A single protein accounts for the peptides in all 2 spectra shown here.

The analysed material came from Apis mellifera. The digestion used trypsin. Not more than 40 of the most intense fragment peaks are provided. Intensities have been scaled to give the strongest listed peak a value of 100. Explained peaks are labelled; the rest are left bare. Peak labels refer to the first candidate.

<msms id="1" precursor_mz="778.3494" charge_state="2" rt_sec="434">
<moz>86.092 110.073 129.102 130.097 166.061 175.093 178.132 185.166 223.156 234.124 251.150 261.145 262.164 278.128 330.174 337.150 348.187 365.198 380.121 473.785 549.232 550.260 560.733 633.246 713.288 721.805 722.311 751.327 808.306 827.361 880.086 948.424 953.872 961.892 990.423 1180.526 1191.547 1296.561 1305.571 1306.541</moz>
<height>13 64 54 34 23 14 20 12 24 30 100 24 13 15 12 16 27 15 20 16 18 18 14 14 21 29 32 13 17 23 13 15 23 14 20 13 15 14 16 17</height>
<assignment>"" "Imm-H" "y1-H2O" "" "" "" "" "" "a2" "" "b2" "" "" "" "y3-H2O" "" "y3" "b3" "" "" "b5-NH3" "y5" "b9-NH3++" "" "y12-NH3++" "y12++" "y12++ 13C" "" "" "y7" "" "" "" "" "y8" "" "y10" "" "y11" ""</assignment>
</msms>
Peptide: LHNSNYYNMASNK
Chance of being right: 99%

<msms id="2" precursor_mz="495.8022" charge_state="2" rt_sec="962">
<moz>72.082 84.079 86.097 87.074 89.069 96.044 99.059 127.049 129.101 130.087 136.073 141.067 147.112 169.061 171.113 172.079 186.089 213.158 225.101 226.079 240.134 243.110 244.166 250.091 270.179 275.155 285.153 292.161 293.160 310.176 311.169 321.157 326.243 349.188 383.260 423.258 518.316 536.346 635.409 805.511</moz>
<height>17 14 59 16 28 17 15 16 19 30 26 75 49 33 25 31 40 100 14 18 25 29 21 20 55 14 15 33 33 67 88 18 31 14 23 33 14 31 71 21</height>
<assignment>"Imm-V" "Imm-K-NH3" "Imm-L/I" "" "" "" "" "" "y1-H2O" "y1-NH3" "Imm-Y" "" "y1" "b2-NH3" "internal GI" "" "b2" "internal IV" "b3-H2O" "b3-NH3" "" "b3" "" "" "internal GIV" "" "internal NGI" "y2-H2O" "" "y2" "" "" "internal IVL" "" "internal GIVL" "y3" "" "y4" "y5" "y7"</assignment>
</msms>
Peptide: ANGIVLLYK
Chance of being right: 99%

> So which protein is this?
Dihydrolipoyl dehydrogenase (LOC102655391, A0A7M7MTH1).

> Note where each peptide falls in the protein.
LHNSNYYNMASNK (89-101), ANGIVLLYK (132-140).

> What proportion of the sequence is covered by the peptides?
22/507 residues (4%).